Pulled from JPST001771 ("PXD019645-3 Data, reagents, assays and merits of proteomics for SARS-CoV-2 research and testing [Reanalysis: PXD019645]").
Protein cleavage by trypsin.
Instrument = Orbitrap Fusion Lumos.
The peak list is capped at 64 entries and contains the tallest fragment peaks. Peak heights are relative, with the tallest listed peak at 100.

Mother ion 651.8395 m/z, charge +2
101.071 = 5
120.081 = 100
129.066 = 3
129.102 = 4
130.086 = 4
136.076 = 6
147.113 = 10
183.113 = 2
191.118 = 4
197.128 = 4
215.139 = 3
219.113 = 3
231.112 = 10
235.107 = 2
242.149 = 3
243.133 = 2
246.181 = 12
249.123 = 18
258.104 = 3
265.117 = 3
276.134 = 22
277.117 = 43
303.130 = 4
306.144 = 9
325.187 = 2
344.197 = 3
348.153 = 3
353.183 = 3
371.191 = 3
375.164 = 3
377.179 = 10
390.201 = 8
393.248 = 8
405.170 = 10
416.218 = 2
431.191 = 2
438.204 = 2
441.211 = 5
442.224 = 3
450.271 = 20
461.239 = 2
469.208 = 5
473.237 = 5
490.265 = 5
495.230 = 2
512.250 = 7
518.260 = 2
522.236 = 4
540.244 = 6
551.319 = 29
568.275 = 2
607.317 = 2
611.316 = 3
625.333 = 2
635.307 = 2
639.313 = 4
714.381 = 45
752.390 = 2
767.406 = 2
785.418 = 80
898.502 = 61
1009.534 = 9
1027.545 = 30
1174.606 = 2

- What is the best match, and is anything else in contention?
  GAFELAYTGFVK
Certainty: 0.99

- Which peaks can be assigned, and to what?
  147.113: y1 | 246.181: y2 | 393.248: y3 | 450.271: y4 | 551.319: y5 | 714.381: y6 | 785.418: y7 | 898.502: y8 | 1027.545: y9 | 1174.606: y10 | 129.066: b2 | 276.134: b3 | 518.260: b5 | 129.102: y1-H2O | 130.086: y1-NH3 | 767.406: y7-H2O | 1009.534: y9-H2O | 101.071: a2 | 490.265: a5 | 191.118: int AF-CO | 215.139: int EL-CO | 219.113: int AF | 235.107: int AY | 243.133: int EL | 249.123: int FE-CO | 265.117: int YT | 277.117: int FE | 306.144: int TGF | 348.153: int AFE | 390.201: int FEL | 461.239: int AFEL | 469.208: int YTGF | 120.081: Imm-F | 136.076: Imm-Y

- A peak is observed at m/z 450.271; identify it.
  Identity of m/z 450.271: y4 - the last 4 residues (GFVK), charge 1+.

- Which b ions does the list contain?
  b2, b3 and b5.

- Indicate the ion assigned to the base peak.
  The signal at m/z 120.081 corresponds to Imm-F, namely the immonium ion of phenylalanine.